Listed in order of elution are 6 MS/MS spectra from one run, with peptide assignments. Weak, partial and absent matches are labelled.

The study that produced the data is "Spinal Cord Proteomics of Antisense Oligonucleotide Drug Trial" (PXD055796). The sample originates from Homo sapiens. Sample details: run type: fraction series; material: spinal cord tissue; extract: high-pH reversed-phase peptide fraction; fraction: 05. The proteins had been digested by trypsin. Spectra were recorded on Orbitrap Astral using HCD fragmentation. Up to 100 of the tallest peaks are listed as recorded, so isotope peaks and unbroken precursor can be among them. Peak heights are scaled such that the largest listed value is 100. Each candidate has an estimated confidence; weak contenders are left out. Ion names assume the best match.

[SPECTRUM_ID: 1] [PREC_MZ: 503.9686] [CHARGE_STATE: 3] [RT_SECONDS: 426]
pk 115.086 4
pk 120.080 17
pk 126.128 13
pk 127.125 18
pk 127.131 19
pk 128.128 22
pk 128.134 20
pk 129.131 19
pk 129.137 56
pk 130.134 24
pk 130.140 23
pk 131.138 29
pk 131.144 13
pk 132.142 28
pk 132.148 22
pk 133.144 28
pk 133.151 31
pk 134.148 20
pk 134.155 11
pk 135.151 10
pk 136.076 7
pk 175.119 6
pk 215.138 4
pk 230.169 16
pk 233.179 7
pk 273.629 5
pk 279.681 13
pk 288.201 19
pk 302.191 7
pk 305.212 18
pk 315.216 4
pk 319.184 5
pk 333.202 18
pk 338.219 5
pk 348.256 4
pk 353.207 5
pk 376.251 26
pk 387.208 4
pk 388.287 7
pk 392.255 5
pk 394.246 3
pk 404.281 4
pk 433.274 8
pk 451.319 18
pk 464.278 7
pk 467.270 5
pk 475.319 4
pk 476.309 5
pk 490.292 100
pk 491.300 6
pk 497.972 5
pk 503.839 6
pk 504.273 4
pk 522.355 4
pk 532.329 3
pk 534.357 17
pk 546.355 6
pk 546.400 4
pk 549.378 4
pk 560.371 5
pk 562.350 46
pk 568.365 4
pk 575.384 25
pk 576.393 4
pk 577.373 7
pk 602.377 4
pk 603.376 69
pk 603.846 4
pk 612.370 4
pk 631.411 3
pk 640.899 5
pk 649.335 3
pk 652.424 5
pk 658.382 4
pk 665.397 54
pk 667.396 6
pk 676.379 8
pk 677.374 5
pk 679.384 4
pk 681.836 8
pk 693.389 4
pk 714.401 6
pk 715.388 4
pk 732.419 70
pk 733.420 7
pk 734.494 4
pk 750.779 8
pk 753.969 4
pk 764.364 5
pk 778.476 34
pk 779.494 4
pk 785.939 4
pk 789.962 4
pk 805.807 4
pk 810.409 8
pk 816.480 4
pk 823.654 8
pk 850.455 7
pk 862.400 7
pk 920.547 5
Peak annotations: y1 +K[TMTpro] = 451.319, y2 +T[Dehydrated] = 534.357, y3 +M = 665.397, y3(2+) = 333.202, y4 +I = 778.476, b1 +[TMTpro]-A = 376.251, b2 +N = 490.292, b3 +L = 603.376, b4 +E = 732.419, b4-NH3 = 715.388, a1 = 348.256, a3 = 575.384, intact tag = 305.212, reporter ion = 126.128, reporter ion = 127.125, reporter ion = 127.131, reporter ion = 128.128, reporter ion = 128.134, reporter ion = 129.131, reporter ion = 129.137, reporter ion = 130.134, reporter ion = 130.140, reporter ion = 131.138, reporter ion = 131.144, reporter ion = 132.142, reporter ion = 132.148, reporter ion = 133.144, reporter ion = 133.151, reporter ion = 134.148, reporter ion = 134.155, reporter ion = 135.151, b2+i = 491.300, a3+i = 576.393, b4+i = 733.420
First choice: [TMTpro]-ANLEIMT[Dehydrated]K[TMTpro] (0.90)
Bond coverage: 7 of 7 | Protein's organism: Homo sapiens

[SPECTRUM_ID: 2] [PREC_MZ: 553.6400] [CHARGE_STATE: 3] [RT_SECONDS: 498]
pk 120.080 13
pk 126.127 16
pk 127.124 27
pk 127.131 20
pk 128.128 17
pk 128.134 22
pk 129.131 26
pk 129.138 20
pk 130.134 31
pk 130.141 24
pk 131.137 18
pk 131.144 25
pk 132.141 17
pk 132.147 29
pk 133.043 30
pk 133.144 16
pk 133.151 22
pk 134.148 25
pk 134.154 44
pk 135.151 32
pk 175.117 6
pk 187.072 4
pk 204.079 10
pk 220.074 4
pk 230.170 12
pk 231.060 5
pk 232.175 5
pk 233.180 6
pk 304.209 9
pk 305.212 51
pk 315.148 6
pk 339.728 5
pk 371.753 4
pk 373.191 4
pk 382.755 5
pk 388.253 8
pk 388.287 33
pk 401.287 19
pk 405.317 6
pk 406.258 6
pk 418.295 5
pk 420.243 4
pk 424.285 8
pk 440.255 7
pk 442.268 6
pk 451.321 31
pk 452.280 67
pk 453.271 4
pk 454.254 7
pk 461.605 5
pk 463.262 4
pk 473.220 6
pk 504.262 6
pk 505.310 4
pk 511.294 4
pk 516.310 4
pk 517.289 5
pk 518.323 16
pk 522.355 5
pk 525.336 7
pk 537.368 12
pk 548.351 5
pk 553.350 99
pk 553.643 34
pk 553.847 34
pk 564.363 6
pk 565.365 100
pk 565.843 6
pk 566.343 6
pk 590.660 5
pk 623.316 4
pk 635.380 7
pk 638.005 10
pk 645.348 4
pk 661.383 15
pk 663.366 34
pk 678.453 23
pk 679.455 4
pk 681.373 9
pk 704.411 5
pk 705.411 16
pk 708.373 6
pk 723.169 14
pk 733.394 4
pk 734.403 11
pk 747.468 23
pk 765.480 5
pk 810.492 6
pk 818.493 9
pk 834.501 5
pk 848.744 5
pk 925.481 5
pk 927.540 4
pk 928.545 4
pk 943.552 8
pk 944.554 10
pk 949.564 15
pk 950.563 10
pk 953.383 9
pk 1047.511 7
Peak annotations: y1 +K[TMTpro] = 451.321, y2 +D = 566.343, y3 +D[Dehydrated] = 663.366, y4 +A = 734.403, b1 +[TMTpro]-F = 452.280, b2 +I = 565.365, b3 +L = 678.453, b4 +S = 765.480, y3-H2O = 645.348, b4-H2O = 747.468, a1 = 424.285, a2 = 537.368, parent(3+) = 553.643, imm. F = 120.080, imm. C(cam) = 133.043, intact tag = 305.212, reporter ion = 126.127, reporter ion = 127.124, reporter ion = 127.131, reporter ion = 128.128, reporter ion = 128.134, reporter ion = 129.131, reporter ion = 129.138, reporter ion = 130.134, reporter ion = 130.141, reporter ion = 131.137, reporter ion = 131.144, reporter ion = 132.141, reporter ion = 132.147, reporter ion = 133.144, reporter ion = 133.151, reporter ion = 134.148, reporter ion = 134.154, reporter ion = 135.151, b3+i = 679.455
First choice: [TMTpro]-FILSC[Carbamidomethyl]AD[Dehydrated]DK[TMTpro] (0.85); alternatively something else (0.15)
Bond coverage: 8 of 8 | Protein's organism: Homo sapiens

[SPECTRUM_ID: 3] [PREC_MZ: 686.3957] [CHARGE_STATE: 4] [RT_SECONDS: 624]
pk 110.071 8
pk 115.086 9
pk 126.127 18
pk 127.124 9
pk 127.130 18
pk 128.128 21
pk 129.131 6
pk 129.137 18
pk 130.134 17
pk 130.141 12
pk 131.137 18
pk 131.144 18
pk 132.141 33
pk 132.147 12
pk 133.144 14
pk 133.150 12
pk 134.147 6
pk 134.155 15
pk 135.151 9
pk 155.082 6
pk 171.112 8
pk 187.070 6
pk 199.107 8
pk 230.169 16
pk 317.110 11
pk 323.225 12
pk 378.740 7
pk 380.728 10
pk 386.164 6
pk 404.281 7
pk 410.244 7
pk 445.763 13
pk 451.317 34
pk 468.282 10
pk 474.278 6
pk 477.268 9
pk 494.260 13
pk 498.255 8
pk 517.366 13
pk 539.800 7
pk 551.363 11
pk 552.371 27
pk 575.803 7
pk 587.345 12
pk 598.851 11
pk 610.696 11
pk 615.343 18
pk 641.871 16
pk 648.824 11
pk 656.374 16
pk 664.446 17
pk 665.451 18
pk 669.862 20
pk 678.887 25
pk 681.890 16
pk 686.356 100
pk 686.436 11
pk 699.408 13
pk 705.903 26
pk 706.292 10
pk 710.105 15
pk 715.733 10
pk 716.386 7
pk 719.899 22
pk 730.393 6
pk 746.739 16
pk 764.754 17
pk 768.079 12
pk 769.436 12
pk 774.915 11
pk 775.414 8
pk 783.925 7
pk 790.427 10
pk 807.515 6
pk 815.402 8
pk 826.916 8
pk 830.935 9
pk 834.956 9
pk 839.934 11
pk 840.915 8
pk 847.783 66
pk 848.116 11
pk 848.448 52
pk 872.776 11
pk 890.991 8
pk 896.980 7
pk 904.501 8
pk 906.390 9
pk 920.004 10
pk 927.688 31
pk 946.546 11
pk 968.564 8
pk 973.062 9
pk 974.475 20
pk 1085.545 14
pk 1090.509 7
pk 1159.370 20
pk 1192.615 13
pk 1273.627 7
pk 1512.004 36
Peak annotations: y1 +K[TMTpro] = 451.317, y2 +T = 552.371, y3 +L = 665.451, b2 +[TMTpro]-LV = 517.366, b6 = 946.546, b8(2+) +LH = 598.851, b10(2+) +NQ = 719.899, b11(2+) +Q = 783.925, b12(2+) +E = 848.448, b11-H2O(2+) = 774.915, b12-NH3(2+) = 839.934, parent-H2O(4+) = 681.890, internal SNN[Deamidated] = 317.110, internal QQE = 386.164, imm. H = 110.071, reporter ion = 126.127, reporter ion = 127.124, reporter ion = 127.130, reporter ion = 128.128, reporter ion = 129.131, reporter ion = 129.137, reporter ion = 130.134, reporter ion = 130.141, reporter ion = 131.137, reporter ion = 131.144, reporter ion = 132.141, reporter ion = 132.147, reporter ion = 133.144, reporter ion = 133.150, reporter ion = 134.147, reporter ion = 134.155, reporter ion = 135.151, b11-H2O(2+)+i = 775.414
First choice: [TMTpro]-LVSNN[Deamidated]ILHNQQELPTALTK[TMTpro] (0.50); alternatively [TMTpro]-LVSN[Deamidated]NILHNQQELPTALTK[TMTpro] (0.45)
Protein's organism: Homo sapiens

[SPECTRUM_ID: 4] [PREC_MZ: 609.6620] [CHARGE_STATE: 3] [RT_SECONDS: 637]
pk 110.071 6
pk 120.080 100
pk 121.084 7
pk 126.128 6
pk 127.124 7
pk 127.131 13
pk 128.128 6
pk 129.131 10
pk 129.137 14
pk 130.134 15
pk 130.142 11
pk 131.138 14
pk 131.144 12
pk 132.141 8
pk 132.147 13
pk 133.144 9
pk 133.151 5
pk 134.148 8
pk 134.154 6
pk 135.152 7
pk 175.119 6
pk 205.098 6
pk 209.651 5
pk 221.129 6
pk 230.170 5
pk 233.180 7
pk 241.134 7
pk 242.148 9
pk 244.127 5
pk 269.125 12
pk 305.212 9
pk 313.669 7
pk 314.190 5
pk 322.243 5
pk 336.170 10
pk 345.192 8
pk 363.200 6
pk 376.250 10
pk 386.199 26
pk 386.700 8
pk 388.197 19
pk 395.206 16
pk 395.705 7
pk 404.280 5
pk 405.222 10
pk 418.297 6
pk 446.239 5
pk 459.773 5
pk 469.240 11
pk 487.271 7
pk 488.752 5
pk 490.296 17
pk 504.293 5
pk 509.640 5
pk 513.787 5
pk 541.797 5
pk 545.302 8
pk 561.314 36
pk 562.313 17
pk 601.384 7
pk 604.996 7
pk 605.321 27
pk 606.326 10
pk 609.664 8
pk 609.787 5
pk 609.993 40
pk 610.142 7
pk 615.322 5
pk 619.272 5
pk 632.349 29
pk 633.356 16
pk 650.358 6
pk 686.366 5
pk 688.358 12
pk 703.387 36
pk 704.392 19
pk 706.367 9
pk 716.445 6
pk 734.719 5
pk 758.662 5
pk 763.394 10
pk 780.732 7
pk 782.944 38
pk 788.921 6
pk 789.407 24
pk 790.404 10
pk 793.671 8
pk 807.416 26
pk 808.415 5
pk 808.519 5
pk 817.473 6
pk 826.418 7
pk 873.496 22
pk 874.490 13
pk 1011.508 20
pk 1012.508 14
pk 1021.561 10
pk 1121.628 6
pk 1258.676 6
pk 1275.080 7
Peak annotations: y1 +R = 175.119, y3 +FT[Dehydrated] = 405.222, y4 +V = 504.293, y5 +G = 561.314, y6 +A = 632.349, y7 +A = 703.387, y9 +GL = 873.496, b1 +[TMTpro]-A = 376.250, b2 +N = 490.296, b3 +D = 605.321, b4 +T = 706.367, b5 +T = 807.416, b7 +FG = 1011.508, y3-NH3 = 388.197, y4-NH3 = 487.271, y6-NH3 = 615.322, y7-NH3 = 686.366, b4-H2O = 688.358, b5-H2O = 789.407, parent(3+) = 609.664, internal FG = 205.098, internal GLA = 242.148, imm. F = 120.080, intact tag = 305.212, reporter ion = 126.128, reporter ion = 127.124, reporter ion = 127.131, reporter ion = 128.128, reporter ion = 129.131, reporter ion = 129.137, reporter ion = 130.134, reporter ion = 130.142, reporter ion = 131.138, reporter ion = 131.144, reporter ion = 132.141, reporter ion = 132.147, reporter ion = 133.144, reporter ion = 133.151, reporter ion = 134.148, reporter ion = 134.154, reporter ion = 135.152, imm. F+i = 121.084, y5+i = 562.313, b3+i = 606.326, y6+i = 633.356, y7+i = 704.392, b5-H2O+i = 790.404, b5+i = 808.415, b7+i = 1012.508
First choice: [TMTpro]-ANDTTFGLAAGVFT[Dehydrated]R (0.90)
Bond coverage: 13 of 14 | Protein's organism: Homo sapiens

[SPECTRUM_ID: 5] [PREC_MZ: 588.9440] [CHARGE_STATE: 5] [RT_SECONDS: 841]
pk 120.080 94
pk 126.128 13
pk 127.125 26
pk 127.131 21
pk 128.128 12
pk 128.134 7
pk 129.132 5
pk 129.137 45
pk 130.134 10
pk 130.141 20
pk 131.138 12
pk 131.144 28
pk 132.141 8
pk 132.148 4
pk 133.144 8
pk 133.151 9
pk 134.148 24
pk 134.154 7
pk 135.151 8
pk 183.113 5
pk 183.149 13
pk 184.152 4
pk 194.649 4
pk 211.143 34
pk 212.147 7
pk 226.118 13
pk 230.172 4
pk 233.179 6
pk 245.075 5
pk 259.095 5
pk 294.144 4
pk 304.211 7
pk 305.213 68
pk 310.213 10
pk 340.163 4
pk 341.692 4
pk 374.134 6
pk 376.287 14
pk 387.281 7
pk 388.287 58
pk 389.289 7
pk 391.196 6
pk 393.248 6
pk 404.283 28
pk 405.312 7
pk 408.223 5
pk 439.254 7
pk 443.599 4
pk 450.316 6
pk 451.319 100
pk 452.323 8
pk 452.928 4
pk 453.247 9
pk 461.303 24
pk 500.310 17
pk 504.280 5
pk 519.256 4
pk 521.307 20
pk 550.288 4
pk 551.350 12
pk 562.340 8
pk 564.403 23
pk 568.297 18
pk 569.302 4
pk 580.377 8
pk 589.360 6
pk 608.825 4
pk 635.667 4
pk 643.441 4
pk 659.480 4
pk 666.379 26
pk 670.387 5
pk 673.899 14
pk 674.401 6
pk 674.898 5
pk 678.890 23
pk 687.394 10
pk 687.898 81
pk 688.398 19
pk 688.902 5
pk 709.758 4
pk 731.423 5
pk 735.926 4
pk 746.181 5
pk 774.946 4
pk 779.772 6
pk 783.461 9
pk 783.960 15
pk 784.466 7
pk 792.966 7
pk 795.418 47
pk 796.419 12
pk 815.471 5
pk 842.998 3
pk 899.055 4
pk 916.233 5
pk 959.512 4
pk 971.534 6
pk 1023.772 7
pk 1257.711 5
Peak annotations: y1 +K[TMTpro] = 451.319, y2 +I = 564.403, y6(2+) = 500.310, y8 +EE = 1257.711, y9(2+) +V = 678.890, y11(2+) +PL = 783.960, b1 +[TMTpro]-V = 404.283, b2 +F = 551.350, b3 +D = 666.379, b4 +E = 795.418, b6(2+) +FK[TMTpro] = 687.898, b8(2+) +PL = 792.966, b11(2+) +VEE = 971.534, y3-H2O = 659.480, y11-H2O(2+) = 774.946, a1 = 376.287, parent(4+) = 735.926, internal PL-CO = 183.149, internal PL = 211.143, internal PQ = 226.118, internal DE = 245.075, internal PLV = 310.213, internal PLVE = 439.254, internal PLVEE = 568.297, internal FK[TMTpro] = 580.377, internal K[TMTpro]PL = 643.441, imm. F = 120.080, intact tag = 305.213, reporter ion = 126.128, reporter ion = 127.125, reporter ion = 127.131, reporter ion = 128.128, reporter ion = 128.134, reporter ion = 129.132, reporter ion = 129.137, reporter ion = 130.134, reporter ion = 130.141, reporter ion = 131.138, reporter ion = 131.144, reporter ion = 132.141, reporter ion = 132.148, reporter ion = 133.144, reporter ion = 133.151, reporter ion = 134.148, reporter ion = 134.154, reporter ion = 135.151, internal PL-CO+i = 184.152, internal PL+i = 212.147, y1+i = 452.323, internal PLVEE+i = 569.302, b6(2+)+i = 688.398, b6(2+)+2i = 688.902, y11(2+)+i = 784.466, b4+i = 796.419
First choice: [TMTpro]-VFDEFK[TMTpro]PLVEEPQN[Ammonia-loss]LIK[TMTpro] (0.60); alternatively [TMTpro]-VFDEFK[TMTpro]PLVEEPQ[Ammonia-loss]NLIK[TMTpro] (0.15); alternatively something else (0.25)

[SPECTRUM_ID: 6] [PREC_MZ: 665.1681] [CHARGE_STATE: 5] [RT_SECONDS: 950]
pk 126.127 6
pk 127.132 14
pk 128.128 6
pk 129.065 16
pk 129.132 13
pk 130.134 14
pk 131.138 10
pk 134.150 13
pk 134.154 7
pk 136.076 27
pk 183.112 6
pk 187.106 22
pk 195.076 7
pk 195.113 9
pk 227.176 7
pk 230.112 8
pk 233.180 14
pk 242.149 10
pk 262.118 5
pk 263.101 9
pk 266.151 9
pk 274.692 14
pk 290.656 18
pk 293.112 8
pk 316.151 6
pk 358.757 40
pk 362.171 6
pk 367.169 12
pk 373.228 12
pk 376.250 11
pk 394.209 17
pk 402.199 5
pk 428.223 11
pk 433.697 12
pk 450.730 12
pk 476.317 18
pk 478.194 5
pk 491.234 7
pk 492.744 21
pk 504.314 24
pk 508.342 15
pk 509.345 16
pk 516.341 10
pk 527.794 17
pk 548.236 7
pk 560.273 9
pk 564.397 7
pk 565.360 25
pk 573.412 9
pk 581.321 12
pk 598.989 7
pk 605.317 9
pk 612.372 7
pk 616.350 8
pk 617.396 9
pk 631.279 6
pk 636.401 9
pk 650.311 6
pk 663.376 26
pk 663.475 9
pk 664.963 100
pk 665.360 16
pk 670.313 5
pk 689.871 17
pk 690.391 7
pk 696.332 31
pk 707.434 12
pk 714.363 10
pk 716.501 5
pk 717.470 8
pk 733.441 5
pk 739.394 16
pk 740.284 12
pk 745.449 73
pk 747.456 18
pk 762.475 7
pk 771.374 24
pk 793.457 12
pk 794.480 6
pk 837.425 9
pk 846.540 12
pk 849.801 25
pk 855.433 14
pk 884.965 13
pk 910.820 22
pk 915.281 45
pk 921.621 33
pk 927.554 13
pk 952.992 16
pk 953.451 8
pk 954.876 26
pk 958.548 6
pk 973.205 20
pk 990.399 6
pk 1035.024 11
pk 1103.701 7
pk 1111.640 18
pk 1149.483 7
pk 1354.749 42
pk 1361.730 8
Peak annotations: y2 +GK[TMTpro] = 508.342, y3 +G = 565.360, y4 +A = 636.401, y5 +A = 707.434, y6 +S = 794.480, b1 +[TMTpro]-A = 376.250, b2 +Q = 504.314, b3 +L = 617.396, b4 +Q = 745.449, a2 = 476.317, imm. Y = 136.076, reporter ion = 126.127, reporter ion = 127.132, reporter ion = 128.128, reporter ion = 129.132, reporter ion = 130.134, reporter ion = 131.138, reporter ion = 134.150, reporter ion = 134.154, y2+i = 509.345
First choice: [TMTpro]-AQLQPNPPAQLANYEFDVLISAAGGK[TMTpro] via the M+1 peak (0.90)
Bond coverage: 9 of 25 | Protein's organism: Homo sapiens